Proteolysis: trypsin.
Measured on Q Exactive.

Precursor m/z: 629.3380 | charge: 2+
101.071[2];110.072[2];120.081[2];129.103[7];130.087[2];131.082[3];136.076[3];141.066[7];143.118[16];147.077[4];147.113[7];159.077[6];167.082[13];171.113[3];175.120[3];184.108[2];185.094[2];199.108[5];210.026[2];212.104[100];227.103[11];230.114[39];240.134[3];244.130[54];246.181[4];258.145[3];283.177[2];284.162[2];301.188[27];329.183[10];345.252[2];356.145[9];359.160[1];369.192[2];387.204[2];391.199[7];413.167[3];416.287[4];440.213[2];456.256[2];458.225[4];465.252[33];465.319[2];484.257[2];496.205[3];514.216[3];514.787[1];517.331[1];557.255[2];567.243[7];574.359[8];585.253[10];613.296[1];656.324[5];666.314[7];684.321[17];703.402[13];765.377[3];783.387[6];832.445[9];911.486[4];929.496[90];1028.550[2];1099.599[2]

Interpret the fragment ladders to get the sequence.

The precursor at m/z 629.3380, charge 2+, has a neutral mass of 1256.661 Da.

Starting from water plus a proton (19.018), the y series reads from the C-terminus:
y1 147.113: +128.095 = K
y2 246.181: +99.068 = V
y3 345.252: +99.071 = V
y4 416.287: +71.035 = A
y5 517.331: +101.044 = T
y6 574.359: +57.028 = G
y7 703.402: +129.043 = E
y8 832.445: +129.043 = E
y9 929.496: +97.051 = P
y11 1099.599: +170.103 = a gap that fits A + V, or G + L/I (order open)
From the final y ion to the whole peptide (MH+): 158.07 = a gap that fits A + S, or G + T (order open)

Starting from a proton (1.007), the b series reads from the N-terminus:
b2 159.077: +158.070 = a gap that fits A + S, or G + T (order open)
b3 230.114: +71.037 = A
b4 329.183: +99.069 = V
b? 684.321: +355.138 = an open gap

So far the sequence reads {158.070}AVPEEGTAVVK, with masses in place of the unread parts.

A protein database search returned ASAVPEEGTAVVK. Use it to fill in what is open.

158.070 Da is AS, whose residues add up to 158.069.
Calculated mass 1256.661 Da; observed 1256.661 Da.

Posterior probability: 0.99
Peaks accounted for:
129.103: y1-H2O
130.087: y1-NH3
131.082: a2
141.066: b2-H2O
143.118: internal AV-CO
147.113: y1
159.077: b2
171.113: internal AV
199.108: internal PE-CO
212.104: b3-H2O
227.103: internal PE
230.114: b3
240.134: internal SAV-H2O
246.181: y2
258.145: internal SAV
301.188: a4
329.183: b4
345.252: y3
356.145: internal PEE
359.160: internal EGTA
413.167: internal PEEG
416.287: y4
465.252: y9 2+
514.216: internal PEEGT
514.787: y10 2+
517.331: y5
574.359: y6
585.253: internal PEEGTA
656.324: a7
666.314: b7-H2O
684.321: b7
703.402: y7
832.445: y8
911.486: y9-H2O
929.496: y9
1099.599: y11